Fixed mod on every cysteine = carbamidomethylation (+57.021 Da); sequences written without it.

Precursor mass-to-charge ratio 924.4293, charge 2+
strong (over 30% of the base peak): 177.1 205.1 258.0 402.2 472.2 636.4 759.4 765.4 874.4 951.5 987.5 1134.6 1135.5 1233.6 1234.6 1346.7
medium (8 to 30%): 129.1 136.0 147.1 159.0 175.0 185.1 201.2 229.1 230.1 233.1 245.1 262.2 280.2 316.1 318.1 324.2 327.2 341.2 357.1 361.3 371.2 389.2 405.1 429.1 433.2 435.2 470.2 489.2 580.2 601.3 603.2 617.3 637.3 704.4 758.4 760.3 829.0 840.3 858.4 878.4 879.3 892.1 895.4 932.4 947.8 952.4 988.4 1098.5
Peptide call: GFIDSDDFWEFQLTK (confident)
Modifications: none
Molecular formula: C87H118N18O27
Share of listed intensity explained: 28%
Cleavages seen: 10 of 14
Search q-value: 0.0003
From protein: Peptidase-like (Tery_2814, Q110T4)
Residues: 394-408
Taxon: Trichodesmium erythraeum
Precursor neutral mass: 1846.844 Da
Matched peaks: 147.1 -> y1, 361.3 -> y3, 489.2 -> y4, 636.4 -> y5, 765.4 -> y6, 951.5 -> y7, 1098.5 -> y8, 205.1 -> b2, 318.1 -> b3, 433.2 -> b4, 129.1 -> y1-H2O, 230.1 -> y2-H2O, 472.2 -> y4-NH3, 617.3 -> b6-H2O, 177.1 -> a2, 405.1 -> a4, 159.0 -> imm. W, 952.4 -> y7 isotope

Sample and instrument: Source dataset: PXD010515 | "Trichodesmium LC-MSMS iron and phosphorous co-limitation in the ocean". Species: Trichodesmium erythraeum IMS101. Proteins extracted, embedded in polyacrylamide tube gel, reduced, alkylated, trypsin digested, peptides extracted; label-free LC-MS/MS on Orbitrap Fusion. The sample: strain: IMS101. The proteins were cleaved with trypsin. Acquired on Orbitrap Fusion. Fragment m/z values are accurate only to about 0.5.